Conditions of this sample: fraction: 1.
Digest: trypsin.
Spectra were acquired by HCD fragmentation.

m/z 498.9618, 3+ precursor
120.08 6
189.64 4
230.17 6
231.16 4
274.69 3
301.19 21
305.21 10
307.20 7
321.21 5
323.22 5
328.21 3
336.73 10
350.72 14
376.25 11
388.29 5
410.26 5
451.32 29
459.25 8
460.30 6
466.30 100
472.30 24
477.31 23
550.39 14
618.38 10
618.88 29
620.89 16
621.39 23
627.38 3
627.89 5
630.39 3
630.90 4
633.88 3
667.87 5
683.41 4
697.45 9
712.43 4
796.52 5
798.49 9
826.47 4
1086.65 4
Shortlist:
1. [TMTpro]-RAS[Phospho]VFVK[TMTpro], near certain
Elemental formula: C53[13C]14H114N13[15N]4O18P
Bond coverage: 5 of 6
Stretches of unproven order: A2-S3
Annotation: 120.08 F immonium | 231.16 b(1)^2 | 301.19 b(3)-H3PO4^2 | 305.21 cleaved tag | 350.72 b(4)-H3PO4^2 | 451.32 y(1) | 466.30 prec-H3PO4^3 | 550.39 y(2) | 697.45 y(3) | 796.52 y(4)